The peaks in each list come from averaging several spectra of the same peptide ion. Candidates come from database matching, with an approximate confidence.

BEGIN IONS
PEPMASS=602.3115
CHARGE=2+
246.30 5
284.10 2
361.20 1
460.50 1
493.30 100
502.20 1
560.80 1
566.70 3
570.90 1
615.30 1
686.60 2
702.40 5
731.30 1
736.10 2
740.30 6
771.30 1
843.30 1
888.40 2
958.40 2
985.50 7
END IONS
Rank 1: FAPWIEVDAR - 0.99
Modifications: none
Elemental formula: C57H82N14O15
Theoretical neutral mass: 1202.6084 Da
Bonds covered: 5 of 9
Protein: tRNA threonylcarbamoyladenosine dehydratase (tcd1, O13861)
Protein positions: 175-184
Order not fixed by the main ion series: F1-A2, P3-W4, E6-V7, A9-R10
Assignments: 493.30 [y8++] | 985.50 [y8+] | 702.40 [y6+] | 246.30 [y2+] | 958.40 [b8+] | 361.20 [y3+] | 502.20 [b4+] | 615.30 [b5+]

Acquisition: The sample was obtained from Schizosaccharomyces pombe. Fragmentation | CID. The fragment scans are low resolution (about ±0.5 m/z).